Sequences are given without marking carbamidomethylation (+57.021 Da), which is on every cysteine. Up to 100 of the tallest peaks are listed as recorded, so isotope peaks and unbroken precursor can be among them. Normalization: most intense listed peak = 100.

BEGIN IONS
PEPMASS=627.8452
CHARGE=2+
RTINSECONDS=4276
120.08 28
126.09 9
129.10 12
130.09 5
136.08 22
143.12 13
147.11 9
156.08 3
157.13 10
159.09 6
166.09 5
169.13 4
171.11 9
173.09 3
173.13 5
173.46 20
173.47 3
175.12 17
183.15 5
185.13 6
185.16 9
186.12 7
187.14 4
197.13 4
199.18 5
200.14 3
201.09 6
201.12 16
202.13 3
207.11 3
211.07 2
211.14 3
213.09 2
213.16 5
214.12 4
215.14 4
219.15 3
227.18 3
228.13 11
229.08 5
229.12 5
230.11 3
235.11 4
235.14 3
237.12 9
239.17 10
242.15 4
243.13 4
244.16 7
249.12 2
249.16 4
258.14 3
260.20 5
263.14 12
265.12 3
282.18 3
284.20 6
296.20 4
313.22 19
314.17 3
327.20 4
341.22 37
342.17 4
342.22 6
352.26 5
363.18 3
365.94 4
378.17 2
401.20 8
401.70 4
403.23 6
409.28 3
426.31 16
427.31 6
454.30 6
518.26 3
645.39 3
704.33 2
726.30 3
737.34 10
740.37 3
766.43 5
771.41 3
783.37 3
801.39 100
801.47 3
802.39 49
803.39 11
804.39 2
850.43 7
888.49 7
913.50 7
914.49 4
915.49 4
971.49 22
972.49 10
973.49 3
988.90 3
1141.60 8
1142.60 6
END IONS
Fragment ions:
- y1, 175.12
- y3, 403.23
- y4, 518.26
- y5, 704.33
- y6, 801.39
- y6 2+, 401.20
- y8, 971.49
- y10, 1141.60
- b2, 171.11
- b3, 284.20
- b4, 341.22
- b5, 454.30
- y6-H2O, 783.37
- a2, 143.12
- a4, 313.22
- a5, 426.31
- internal GIG, 228.13
- W immonium, 159.09
- b4 isotope, 342.22
- y6 2+ isotope, 401.70
- a5 isotope, 427.31
- y6 isotope, 802.39
- y6 2nd isotope, 803.39
- y8 isotope, 972.49
- y8 2nd isotope, 973.49
- y10 isotope, 1142.60
Proposed peptides:
- IGIGIPWDLDR (prob. 0.99)
Chemical formula: C58H91N15O16
Precursor mass error: -0.8 ppm
Intensity explained: 48%
Neutral mass: 1253.676 Da
Cleavage: one end was not made by the enzyme
Order not shown by the fragments: L9-D10

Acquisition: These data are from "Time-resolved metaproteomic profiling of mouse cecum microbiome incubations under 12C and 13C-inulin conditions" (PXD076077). The proteins were cleaved with trypsin. The mass spectrometer used was Orbitrap Fusion, with HCD as the fragmentation method.